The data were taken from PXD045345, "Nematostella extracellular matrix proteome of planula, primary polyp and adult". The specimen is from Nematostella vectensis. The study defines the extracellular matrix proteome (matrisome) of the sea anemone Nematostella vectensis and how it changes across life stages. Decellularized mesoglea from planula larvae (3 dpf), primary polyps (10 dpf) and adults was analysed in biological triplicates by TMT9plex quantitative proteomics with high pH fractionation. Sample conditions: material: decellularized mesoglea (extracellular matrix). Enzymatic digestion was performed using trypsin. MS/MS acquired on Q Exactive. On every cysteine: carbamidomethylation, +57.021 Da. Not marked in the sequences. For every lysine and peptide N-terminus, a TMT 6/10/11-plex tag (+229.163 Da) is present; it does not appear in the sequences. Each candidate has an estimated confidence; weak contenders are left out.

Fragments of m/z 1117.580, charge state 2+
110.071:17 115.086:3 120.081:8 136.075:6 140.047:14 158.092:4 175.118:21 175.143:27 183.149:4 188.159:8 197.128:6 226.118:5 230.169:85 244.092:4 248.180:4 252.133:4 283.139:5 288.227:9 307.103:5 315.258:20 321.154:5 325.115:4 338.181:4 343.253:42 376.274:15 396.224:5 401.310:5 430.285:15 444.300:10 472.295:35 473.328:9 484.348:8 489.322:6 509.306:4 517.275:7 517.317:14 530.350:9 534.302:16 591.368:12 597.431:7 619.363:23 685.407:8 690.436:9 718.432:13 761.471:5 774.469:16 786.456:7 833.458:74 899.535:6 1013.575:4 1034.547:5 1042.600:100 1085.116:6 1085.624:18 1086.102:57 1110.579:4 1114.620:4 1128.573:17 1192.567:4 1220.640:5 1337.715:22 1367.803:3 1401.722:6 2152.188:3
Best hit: LEFVDPM[Oxidation]DPQGIIPVYR (confidence 0.80) or LEFVDP[Oxidation]MDPQGIIPVYR (confidence 0.10)
Neutral mass: 2233.145 Da
Ions assigned (best match): 120.081 imm(F), 136.075 imm(Y), 158.092 y1-NH3, 175.118 y1, 197.128 PV internal, 226.118 PQ internal, 230.169 tag ion, 283.139 PQG internal, 315.258 a1, 321.154 y2-NH3, 338.181 y2, 343.253 b1, 396.224 PQGI internal, 444.300 a2, 472.295 b2, 509.306 PQGII internal, 517.275 y4-NH3, 534.302 y4, 591.368 a3, 619.363 b3, 690.436 a4, 718.432 b4, 833.458 b5, 1042.600 y9, 1128.573 b8-CH4SO, 1192.567 b8, 1337.715 y12-CH4SO, 1401.722 y12